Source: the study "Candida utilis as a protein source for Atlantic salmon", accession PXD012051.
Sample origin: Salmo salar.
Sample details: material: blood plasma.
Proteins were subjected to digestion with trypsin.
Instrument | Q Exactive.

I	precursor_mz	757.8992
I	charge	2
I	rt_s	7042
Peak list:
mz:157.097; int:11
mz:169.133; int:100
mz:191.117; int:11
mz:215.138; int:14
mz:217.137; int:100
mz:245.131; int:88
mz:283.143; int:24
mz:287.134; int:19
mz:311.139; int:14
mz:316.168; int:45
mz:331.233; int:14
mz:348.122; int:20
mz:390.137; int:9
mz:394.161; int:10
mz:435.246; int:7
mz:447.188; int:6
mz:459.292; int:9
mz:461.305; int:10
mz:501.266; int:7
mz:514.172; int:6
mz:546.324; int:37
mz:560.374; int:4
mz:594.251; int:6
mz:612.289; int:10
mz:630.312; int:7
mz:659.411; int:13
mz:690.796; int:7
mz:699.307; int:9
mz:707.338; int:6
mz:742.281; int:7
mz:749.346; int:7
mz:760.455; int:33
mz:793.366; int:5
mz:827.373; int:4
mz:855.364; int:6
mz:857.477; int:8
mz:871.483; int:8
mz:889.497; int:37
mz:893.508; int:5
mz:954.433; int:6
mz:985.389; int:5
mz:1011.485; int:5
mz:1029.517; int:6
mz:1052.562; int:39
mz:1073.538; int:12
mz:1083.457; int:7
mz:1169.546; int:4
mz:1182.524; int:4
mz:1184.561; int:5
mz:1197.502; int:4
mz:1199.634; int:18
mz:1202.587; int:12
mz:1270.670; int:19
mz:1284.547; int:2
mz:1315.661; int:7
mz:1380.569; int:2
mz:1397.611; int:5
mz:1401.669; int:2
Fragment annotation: 331.233 (y3 +AIK), 459.292 (y4 +Q), 546.324 (y5 +S), 659.411 (y6 +I), 760.455 (y7 +T), 889.497 (y8 +E), 1052.562 (y9 +Y), 1199.634 (y10 +F), 1270.670 (y11 +A), 245.131 (b2 +LM), 316.168 (b3 +A), 1184.561 (b10), 871.483 (y8-H2O), 217.137 (a2), 215.138 (internal TI), 283.143 (internal FY-CO), 287.134 (internal SQA), 311.139 (internal FY), 394.161 (internal YET)
Assignment: LMAFYETISQAIK
Confidence: 99%
Other contenders: -
Molecular formula: C70H111N15O20S; Calculated monoisotopic mass: 1513.7851 Da; Precursor error: -0.8 ppm; Bonds covered: 9 of 12; Protein: Apolipoprotein A-I (APOA1, B5XBH3); Protein positions: 249-261